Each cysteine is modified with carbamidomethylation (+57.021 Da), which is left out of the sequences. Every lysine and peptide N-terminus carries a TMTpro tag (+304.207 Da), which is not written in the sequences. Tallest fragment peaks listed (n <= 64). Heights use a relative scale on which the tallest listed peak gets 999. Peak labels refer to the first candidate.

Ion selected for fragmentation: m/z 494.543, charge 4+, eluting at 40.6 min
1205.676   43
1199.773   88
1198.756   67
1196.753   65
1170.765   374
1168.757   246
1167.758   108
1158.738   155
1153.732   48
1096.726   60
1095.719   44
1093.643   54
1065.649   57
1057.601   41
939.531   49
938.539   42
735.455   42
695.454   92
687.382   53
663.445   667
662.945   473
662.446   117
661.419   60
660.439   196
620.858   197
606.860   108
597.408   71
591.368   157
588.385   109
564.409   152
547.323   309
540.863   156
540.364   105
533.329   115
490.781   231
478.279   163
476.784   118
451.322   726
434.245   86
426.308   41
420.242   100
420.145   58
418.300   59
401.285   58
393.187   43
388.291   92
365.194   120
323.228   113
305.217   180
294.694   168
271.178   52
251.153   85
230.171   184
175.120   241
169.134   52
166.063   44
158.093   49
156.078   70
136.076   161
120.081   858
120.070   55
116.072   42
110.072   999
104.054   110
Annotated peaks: 451.322 y1, 588.385 y2, 294.694 y2(2+), 735.455 y3, 420.242 b1, 434.245 b4(2+), 490.781 b5(2+), 1093.643 b6, 547.323 b6(2+), 620.858 b7(2+), 687.382 b3-NH3, 1065.649 a6, 110.072 imm H, 120.081 imm F, 136.076 imm Y, 305.217 tag ion
Sequence: DRQYLLFFHK
Assignment confidence: 99%
Other possibilities: none found
Mods: only the fixed ones
Chemical formula: C82[13C]14H145N19[15N]4O21
Monoisotopic mass: 1974.1336 Da
Intensity explained: 43%
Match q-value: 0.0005
Source protein: Calcium uniporter protein, mitochondrial (Mcu, Q3UMR5)
Residues: 295-304
Protein's organism: Mus musculus
Neutral mass: 1974.143 Da
Order not fixed by the main ion series: R2-Y4

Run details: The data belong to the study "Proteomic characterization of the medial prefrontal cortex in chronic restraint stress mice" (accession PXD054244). Sampled organism(s): Mus musculus. Sample conditions: material: medial prefrontal cortex. Proteins were subjected to digestion with trypsin. Acquired on Orbitrap Fusion Lumos.